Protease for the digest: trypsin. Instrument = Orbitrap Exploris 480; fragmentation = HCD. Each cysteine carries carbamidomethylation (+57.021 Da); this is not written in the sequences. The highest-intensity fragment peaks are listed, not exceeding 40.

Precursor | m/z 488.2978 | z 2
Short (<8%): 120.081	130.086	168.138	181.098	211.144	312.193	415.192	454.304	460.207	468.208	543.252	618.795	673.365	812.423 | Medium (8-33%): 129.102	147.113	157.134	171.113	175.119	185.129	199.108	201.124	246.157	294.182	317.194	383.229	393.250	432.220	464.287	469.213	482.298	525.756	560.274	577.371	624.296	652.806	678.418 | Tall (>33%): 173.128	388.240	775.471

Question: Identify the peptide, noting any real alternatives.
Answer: SIPTLAVFK
Confidence: 99%

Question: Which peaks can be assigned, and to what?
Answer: 120.081 [F immonium] | 129.102 [y_1-H2O] | 130.086 [y_1-NH3] | 147.113 [y_1] | 157.134 [internal LA-CO] | 171.113 [internal AV] | 173.128 [a_2] | 181.098 [internal PT-H2O] | 185.129 [internal LA] | 199.108 [internal PT] | 201.124 [b_2] | 211.144 [internal IP] | 294.182 [y_2] | 312.193 [internal IPT] | 383.229 [internal PTLA] | 388.240 [y_7++] | 393.250 [y_3] | 464.287 [y_4] | 482.298 [internal PTLAV] | 577.371 [y_5] | 678.418 [y_6] | 775.471 [y_7]

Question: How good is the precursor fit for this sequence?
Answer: The m/z calculates to 488.2973, so the error is +1.0 ppm.

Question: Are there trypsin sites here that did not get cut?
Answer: No site was missed.